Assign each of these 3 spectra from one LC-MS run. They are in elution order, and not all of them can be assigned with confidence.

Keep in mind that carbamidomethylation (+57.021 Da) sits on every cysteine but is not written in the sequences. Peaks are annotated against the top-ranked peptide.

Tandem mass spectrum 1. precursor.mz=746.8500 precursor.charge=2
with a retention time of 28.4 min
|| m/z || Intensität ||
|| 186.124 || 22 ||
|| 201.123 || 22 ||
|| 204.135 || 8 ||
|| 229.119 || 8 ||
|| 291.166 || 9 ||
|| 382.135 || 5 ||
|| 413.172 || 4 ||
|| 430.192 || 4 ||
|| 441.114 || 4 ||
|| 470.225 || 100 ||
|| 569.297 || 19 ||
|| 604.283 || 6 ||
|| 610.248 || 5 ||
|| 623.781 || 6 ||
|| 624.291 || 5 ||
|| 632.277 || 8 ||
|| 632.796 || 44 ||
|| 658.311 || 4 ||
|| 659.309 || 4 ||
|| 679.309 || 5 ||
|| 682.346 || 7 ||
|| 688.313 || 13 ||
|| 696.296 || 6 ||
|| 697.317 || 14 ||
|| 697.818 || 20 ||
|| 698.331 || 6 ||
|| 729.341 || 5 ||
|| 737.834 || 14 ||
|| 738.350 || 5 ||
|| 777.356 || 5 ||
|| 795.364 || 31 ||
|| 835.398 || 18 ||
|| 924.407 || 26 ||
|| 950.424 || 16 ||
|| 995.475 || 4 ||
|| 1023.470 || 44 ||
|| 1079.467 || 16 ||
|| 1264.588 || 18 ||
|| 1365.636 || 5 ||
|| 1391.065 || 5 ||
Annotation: none made
Best hit: unidentified

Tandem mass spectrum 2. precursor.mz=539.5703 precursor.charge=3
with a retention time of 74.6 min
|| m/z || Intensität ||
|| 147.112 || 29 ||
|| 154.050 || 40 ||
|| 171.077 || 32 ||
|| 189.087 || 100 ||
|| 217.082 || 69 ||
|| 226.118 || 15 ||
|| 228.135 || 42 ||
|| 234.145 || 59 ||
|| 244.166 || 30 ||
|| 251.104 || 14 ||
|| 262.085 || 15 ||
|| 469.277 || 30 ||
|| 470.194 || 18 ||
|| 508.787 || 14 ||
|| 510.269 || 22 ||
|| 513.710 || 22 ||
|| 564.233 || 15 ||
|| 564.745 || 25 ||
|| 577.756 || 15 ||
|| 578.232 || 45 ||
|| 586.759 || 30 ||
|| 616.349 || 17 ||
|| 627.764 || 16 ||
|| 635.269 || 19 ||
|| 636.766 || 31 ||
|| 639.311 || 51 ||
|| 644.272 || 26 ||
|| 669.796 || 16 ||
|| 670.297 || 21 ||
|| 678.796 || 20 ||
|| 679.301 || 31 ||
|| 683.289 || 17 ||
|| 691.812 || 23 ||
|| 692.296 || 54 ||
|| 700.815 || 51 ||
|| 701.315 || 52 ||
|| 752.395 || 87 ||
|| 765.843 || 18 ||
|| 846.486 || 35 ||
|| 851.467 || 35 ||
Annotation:
147.112,y1 +K
234.145,y2 +S
586.759,y11 2+
644.272,y12 2+ +D
700.815,y13 2+ +L
217.082,b2 +SE
577.756,y11-H2O 2+
635.269,y12-H2O 2+
691.812,y13-H2O 2+
692.296,y13-NH3 2+
189.087,a2
701.315,y13 2+ iso1
Best hit: SELDNGTVTAEVESK and a calcium ion in place of two protons (+37.947 Da), position not fixed by the fragments [35%]

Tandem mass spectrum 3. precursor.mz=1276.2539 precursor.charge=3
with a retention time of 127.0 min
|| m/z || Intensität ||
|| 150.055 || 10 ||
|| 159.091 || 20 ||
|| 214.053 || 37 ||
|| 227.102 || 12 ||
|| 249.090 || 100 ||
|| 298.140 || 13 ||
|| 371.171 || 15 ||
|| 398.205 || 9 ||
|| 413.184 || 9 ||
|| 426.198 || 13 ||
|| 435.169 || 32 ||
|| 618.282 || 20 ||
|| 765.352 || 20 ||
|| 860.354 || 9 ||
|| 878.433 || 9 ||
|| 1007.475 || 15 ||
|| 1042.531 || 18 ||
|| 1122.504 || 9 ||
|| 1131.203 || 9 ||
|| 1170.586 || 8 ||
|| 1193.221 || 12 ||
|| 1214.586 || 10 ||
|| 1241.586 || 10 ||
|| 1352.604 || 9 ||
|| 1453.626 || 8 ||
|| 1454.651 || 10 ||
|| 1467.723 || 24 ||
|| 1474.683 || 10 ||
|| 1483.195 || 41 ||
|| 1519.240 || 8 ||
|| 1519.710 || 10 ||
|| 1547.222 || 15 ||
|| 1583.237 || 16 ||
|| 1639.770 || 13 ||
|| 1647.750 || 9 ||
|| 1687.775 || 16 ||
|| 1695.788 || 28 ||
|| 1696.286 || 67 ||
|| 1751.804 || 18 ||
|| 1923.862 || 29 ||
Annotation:
618.282,y6
765.352,y7 +F
878.433,y8 +L
1007.475,y9 +E
1122.504,y10 +D
1352.604,y12 +TE
1751.804,y16
1923.862,y18 +GD
1483.195,y28 2+
1547.222,y30 2+ +GA
1695.788,y33 2+ +PEA
249.090,b2 +TM(ox)
435.169,b3 +W
860.354,b8
1474.683,y28-NH3 2+
371.171,b3-CH4SO
227.102,int(PE)
298.140,int(PEA)
413.184,int(WPE)
426.198,int(PEAGA)
159.091,W immonium
1696.286,y33 2+ iso1
Best hit: TM(ox)WPEAGAPGAFIAVDRN(deam)GDGQITTEDELFGNQGDK at M+2 [90%]
Chemical formula: C164H246N44O60S | Calculated monoisotopic mass: 3823.7272 Da | Intensity explained: 69% | Bonds covered: 12 of 35 | Stretches of unproven order: T1-M2, P4-A6, G7-A8, P9-N18, G19-D20, G21-T24, T25-E26, G31-K36

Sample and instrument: The proteins had been digested by trypsin. Acquired with HCD fragmentation.